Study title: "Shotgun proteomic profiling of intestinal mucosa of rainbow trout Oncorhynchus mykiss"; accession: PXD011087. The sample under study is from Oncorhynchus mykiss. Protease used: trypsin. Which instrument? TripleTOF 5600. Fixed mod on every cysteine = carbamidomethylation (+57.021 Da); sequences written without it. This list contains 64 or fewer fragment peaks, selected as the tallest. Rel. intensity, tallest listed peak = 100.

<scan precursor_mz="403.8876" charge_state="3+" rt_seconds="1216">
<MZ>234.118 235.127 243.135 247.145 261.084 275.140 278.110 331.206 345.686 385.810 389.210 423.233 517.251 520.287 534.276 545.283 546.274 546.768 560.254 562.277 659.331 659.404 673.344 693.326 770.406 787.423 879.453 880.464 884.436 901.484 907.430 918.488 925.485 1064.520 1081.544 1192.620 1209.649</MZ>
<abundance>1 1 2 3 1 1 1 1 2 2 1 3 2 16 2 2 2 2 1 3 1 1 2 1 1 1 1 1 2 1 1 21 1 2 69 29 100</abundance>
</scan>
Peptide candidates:
#1 KYNQRPTFR (confidence 99%)
Chemical formula: C54H84N18O14; Calculated monoisotopic mass: 1208.6414 Da; Backbone bonds with an ion: 4 of 8
Marked peaks: {"275.140": "b2-NH3", "278.110": "internal YN", "345.686": "b5++", "423.233": "y3", "520.287": "y4", "673.344": "b5-NH3", "787.423": "b6", "918.488": "y7", "1064.520": "y8-NH3", "1081.544": "y8", "1209.649": "precursor"}